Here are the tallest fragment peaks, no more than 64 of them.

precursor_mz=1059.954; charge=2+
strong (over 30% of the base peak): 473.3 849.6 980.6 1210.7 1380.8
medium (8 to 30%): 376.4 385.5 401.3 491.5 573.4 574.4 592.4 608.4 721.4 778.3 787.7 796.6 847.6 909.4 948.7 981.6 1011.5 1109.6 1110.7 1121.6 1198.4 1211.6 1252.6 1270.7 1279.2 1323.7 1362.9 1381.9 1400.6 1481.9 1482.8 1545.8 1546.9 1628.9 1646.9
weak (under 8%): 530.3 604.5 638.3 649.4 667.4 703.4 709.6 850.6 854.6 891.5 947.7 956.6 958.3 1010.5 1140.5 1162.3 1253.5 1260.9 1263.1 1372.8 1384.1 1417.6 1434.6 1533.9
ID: MDEDFTGLTEMFQTPDNK [firm]
Bonds covered: 11 of 17; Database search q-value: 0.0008; Source protein: Marker of proliferation Ki-67 (MKI67, A0A8V0XI12); Protein's organism: Gallus gallus; Neutral mass: 2117.893 Da; Order taken from the database: M1-D4, P15-K18
Marked peaks:
376.4,y_3 or b_3
473.3,y_4
574.4,y_5
638.3,b_5
721.4,b_6-18
778.3,b_7-18
796.6,b_7
849.6,y_7
850.6,y_7 isotope
891.5,b_8-18
909.4,b_8
980.6,y_8
981.6,y_8 isotope
1010.5,b_9
1109.6,y_9
1110.7,y_9 isotope
1121.6,b_10-18
1210.7,y_10
1211.6,y_10 isotope
1252.6,b_11-18
1253.5,b_11-18 isotope
1270.7,b_11
1323.7,y_11
1380.8,y_12
1381.9,y_12 isotope
1417.6,b_12
1481.9,y_13
1482.8,y_13 isotope
1545.8,b_13
1628.9,y_14
1646.9,b_14

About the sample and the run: Biological source: Gallus gallus. The study uses SILAC-based quantitative proteomics to characterise the protein composition of the mitotic chromosome scaffold in chicken cells. Heavy-labelled (Arg10/Lys8) and light samples are mixed and measured together, so each run holds several conditions. Digestion: trypsin. Spectra were acquired on LTQ Orbitrap Velos. MS2 resolution: low (0.5 m/z tolerance).